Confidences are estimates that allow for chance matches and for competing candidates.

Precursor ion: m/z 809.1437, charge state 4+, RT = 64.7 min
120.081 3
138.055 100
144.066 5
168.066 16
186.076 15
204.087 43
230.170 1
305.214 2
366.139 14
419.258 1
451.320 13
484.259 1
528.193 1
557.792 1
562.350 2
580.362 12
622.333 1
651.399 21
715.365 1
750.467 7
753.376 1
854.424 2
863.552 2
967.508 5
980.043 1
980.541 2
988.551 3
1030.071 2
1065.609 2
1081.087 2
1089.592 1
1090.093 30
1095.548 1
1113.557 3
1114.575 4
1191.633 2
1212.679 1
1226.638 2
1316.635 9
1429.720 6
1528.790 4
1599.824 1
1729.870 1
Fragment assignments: 451.320 -> y1; 580.362 -> y2; 651.399 -> y3; 750.467 -> y4; 863.552 -> y5; 1065.609 -> y7; 1212.679 -> y8; 419.258 -> b1; 1113.557 -> b7; 1226.638 -> b8; 562.350 -> y2-H2O; 1095.548 -> b7-H2O; 138.055 -> oxonium HexNAc fragment; 144.066 -> oxonium HexNAc fragment; 168.066 -> oxonium HexNAc-2H2O; 186.076 -> oxonium HexNAc-H2O; 204.087 -> oxonium HexNAc; 366.139 -> oxonium HexHexNAc; 528.193 -> oxonium Hex2HexNAc; 988.551 -> Y0 2+; 1090.093 -> Y1 2+; 1191.633 -> Y2 2+; 120.081 -> Imm-F; 305.214 -> cleaved tag
First choice: [TMTpro]-N[Glycan:HexNAc3Hex4]MTLFSDLVAEK[TMTpro] (confidence 0.90)
Modifications: a TMTpro tag on the N-terminus, an N-glycan of composition HexNAc3Hex4 on N1 and a TMTpro tag on K12 | Error: +0.5 ppm | Intensity explained: 86% | Cleavages seen: 8 of 11 | Protein's organism: Homo sapiens | Measured neutral mass: 3232.546 Da

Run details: Species sampled: Homo sapiens. Glycoproteomic profiling of human aortic valve leaflets to study extracellular matrix and proteoglycan (hyalectan) remodeling in calcific aortic valve disease. Control valves from transplant donors were compared with noncalcified and calcified regions of diseased valves, multiplexed by TMTpro labelling with a pooled reference channel. Sample conditions: material: aortic valve leaflet; extract: guanidine HCl extract, glycopeptide enriched (HILIC-Z); multiplexed groups: control valve, noncalcified and calcified regions of diseased valve, pooled reference. Proteolytic enzyme: trypsin. How were the spectra acquired? On Orbitrap Ascend, using HCD.